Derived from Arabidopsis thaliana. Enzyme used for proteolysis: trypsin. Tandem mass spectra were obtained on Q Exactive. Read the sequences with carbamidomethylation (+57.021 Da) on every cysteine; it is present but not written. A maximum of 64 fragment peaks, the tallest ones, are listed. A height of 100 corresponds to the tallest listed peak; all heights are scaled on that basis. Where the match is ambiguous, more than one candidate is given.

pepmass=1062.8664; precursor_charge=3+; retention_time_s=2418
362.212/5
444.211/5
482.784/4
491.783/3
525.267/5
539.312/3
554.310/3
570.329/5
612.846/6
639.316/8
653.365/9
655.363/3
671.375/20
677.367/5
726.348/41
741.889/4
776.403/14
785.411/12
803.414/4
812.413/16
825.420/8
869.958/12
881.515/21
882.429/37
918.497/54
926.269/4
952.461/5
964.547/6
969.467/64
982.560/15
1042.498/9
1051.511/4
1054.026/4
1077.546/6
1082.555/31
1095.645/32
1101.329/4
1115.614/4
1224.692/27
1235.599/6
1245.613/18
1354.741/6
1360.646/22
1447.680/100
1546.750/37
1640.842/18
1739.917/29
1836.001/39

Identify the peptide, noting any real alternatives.
1. KVNVETPITLEEESAVSDYLSGVSNYQSK (firm, 99%)

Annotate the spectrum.
- 444.211: int(NVET)
- 482.784: b9-H2O++
- 491.783: b9++
- 525.267: y4+
- 539.312: b10-H2O++
- 570.329: b5+
- 612.846: b11++
- 639.316: y5+
- 653.365: b6-H2O+
- 671.375: b6+
- 677.367: b12++
- 726.348: y6+
- 741.889: b13++
- 776.403: b14-H2O++
- 785.411: b14++
- 812.413: b15-NH3++
- 825.420: y7+
- 881.515: b8+
- 882.429: y8+
- 964.547: b9-H2O+
- 969.467: y9+
- 982.560: b9+
- 1082.555: y10+
- 1095.645: b10+
- 1224.692: b11+
- 1245.613: y11+
- 1360.646: y12+
- 1447.680: y13+
- 1546.750: y14+
- 1640.842: b15+
- 1739.917: b16+

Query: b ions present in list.
b5, b6, b8, b9, b10, b11, b12, b13, b14, b15 and b16.

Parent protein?
Low-temperature-induced 78 kDa protein (RD29A, Q06738), residues 200 to 228; the same sequence is also encoded elsewhere (other genes: 3).